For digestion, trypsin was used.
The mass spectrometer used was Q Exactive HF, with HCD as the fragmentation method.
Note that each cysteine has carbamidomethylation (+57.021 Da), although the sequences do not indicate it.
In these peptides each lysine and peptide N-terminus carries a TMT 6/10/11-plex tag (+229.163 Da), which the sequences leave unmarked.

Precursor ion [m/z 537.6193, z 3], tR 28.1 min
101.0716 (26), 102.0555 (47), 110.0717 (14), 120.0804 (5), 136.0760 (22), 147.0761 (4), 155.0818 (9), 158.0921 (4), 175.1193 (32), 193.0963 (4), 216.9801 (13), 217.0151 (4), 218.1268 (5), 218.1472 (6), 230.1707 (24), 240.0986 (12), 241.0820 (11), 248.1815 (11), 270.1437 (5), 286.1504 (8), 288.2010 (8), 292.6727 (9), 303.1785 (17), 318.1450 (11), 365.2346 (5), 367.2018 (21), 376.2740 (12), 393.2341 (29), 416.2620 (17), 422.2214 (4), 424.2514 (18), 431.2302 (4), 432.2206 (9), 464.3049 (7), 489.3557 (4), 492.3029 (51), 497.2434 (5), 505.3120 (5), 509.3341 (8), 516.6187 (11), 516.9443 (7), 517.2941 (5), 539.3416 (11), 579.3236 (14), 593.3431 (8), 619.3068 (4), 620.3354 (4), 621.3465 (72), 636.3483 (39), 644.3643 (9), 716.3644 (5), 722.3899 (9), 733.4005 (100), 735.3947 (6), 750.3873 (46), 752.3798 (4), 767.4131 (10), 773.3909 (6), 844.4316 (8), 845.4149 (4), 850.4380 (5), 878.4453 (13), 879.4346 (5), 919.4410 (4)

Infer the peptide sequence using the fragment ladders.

For precursor m/z 537.6193 and charge 3+: neutral mass 1609.836 Da.

The y ladder begins at 19.018 (water plus a proton) and is read from the C-terminus:
y1 175.1193: +156.1015 = R
y2 303.1785: +128.0592 = Q
y3 416.2620: +113.0835 = L/I
y4 579.3236: +163.0616 = Y
y5 636.3483: +57.0247 = G
y6 733.4005: +97.0522 = P
Remainder from the last y ion to MH+: 877.44 = a stretch of undetermined residues

b ladder (N-terminus first), start = proton (1.007):
b1 393.2341: +392.2268 = Y with the terminal +229.16
b2 492.3029: +99.0688 = V
b3 621.3465: +129.0436 = E
b4 750.3873: +129.0408 = E
b5 878.4453: +128.0580 = Q

This spectrum was matched to YVEEQPGYLQR, which has a computed mass of 1609.830 Da. These steps cannot tell L from I.

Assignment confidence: 0.99
Ions assigned: y6+ 733.4005; b3+ 621.3465; b2+ 492.3029; immonium E 102.0555; b4+ 750.3873; y5+ 636.3483; y1+ 175.1193; b1+ 393.2341; immonium Q 101.0716; intact tag 230.1707; immonium Y 136.0760; y6++ 367.2018; y3+ 416.2620; y2+ 303.1785; y4+ 579.3236; b5+ 878.4453; internal PGY 318.1450; internal PG 155.0818; a4+ 722.3899; y2-NH3+ 286.1504; y7-NH3+ 844.4316; a2+ 464.3049; a1+ 365.2346; y1-NH3+ 158.0921; y7++ 431.2302